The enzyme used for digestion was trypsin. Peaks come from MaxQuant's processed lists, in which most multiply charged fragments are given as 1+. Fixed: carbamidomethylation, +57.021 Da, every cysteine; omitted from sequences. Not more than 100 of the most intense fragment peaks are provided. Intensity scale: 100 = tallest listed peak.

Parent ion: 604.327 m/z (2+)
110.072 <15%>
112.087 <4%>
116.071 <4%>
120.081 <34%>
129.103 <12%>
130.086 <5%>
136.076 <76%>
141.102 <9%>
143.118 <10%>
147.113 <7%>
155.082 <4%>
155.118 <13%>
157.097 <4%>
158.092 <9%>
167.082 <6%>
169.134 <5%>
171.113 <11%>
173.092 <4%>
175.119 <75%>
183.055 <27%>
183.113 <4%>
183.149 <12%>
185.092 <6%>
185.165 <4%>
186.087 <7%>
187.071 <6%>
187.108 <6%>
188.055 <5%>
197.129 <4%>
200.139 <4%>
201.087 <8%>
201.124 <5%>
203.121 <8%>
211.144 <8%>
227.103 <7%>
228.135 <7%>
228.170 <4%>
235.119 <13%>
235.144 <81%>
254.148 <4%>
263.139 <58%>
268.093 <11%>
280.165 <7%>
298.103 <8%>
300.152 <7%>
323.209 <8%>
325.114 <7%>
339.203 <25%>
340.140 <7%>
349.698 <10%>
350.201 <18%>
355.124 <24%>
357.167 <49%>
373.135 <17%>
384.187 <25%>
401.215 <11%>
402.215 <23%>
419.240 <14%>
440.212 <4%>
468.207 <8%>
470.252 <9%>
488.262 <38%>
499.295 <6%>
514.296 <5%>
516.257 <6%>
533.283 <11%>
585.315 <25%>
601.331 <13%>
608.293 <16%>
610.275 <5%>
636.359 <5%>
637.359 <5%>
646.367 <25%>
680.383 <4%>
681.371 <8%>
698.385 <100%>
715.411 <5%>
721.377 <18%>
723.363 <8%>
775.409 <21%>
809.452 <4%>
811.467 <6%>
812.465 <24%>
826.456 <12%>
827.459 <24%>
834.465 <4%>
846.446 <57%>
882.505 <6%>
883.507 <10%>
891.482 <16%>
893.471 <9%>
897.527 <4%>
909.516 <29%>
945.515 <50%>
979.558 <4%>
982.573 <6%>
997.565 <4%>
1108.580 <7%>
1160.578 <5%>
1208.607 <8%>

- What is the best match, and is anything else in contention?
  VYVAELNPFR - 0.99

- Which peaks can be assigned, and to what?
  235.144: a(2); 136.076: immonium Y; 175.119: y(1); 263.139: b(2); 846.446: y(7); 945.515: y(8); 120.081: immonium F; 646.367: y(5); 402.215: y(3)-NH3; 775.409: y(6); 419.240: y(3); 533.283: y(4); 158.092: y(1)-NH3; 1108.580: y(9); 516.257: y(4)-NH3; 112.087: immonium R-NH3

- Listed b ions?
  b2.

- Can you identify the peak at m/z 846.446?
  You are looking at y(7) at m/z 846.446, which corresponds to the last 7 residues (AELNPFR), charge 1+.

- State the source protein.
  peptidylamidoglycolate lyase (SFRICE_013267, A0A2H1WA59, Spodoptera frugiperda), residues 1498 to 1507 (not unique: other genes encoding it, 1).